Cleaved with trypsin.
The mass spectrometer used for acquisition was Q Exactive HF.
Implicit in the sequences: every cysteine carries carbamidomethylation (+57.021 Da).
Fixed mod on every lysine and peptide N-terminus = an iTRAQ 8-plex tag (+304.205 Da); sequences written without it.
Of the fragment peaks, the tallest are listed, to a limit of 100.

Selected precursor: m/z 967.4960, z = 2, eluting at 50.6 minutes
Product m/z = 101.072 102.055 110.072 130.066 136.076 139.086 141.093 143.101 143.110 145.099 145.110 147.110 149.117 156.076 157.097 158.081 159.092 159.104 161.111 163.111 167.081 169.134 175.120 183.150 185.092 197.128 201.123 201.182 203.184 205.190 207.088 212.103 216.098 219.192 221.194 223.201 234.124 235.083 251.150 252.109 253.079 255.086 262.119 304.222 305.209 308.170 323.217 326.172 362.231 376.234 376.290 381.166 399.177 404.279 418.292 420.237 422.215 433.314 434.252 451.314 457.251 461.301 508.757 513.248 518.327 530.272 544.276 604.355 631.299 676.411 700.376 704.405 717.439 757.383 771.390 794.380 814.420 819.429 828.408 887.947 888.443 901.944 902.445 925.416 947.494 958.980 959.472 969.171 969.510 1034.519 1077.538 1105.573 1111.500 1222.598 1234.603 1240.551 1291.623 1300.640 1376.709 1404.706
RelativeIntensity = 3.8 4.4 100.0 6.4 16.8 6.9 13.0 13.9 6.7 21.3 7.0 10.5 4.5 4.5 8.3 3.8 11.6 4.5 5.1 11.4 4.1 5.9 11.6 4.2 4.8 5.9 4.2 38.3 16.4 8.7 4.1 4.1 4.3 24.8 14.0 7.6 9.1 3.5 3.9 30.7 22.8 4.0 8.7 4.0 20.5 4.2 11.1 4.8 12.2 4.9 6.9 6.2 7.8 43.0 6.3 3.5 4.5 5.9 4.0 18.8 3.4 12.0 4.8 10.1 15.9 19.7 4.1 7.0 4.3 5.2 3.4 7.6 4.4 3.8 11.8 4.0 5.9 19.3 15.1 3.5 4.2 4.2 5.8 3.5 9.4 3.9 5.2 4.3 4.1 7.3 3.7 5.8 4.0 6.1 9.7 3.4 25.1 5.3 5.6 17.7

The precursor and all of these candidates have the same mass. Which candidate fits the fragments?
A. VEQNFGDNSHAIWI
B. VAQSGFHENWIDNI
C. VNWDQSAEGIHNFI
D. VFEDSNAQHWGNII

VNWDQSAEGIHNFI, option C. Series b and y, matched ions: 2 for A, 2 for B, 15 for C and 2 for D.

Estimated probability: 99%
Peak identities:
| m/z | ion |
|---|---|
| 101.072 | Imm-Q |
| 102.055 | Imm-E |
| 110.072 | Imm-H |
| 159.092 | Imm-W |
| 308.170 | int. GIH |
| 376.290 | a1 |
| 399.177 | int. HNF |
| 404.279 | b1 |
| 422.215 | int. GIHN |
| 513.248 | y4-NH3 |
| 518.327 | b2 |
| 530.272 | y4 |
| 676.411 | a3 |
| 700.376 | y6 |
| 704.405 | b3 |
| 771.390 | b11^2 |
| 819.429 | b4 |
| 828.408 | b12^2 |
| 901.944 | b13^2 |
| 902.445 | b13^2+i |
| 947.494 | b5 |
| 958.980 | parent-NH3^2 |
| 1034.519 | b6 |
| 1105.573 | b7 |
| 1234.603 | b8 |
| 1291.623 | b9 |
| 1376.709 | a10 |
| 1404.706 | b10 |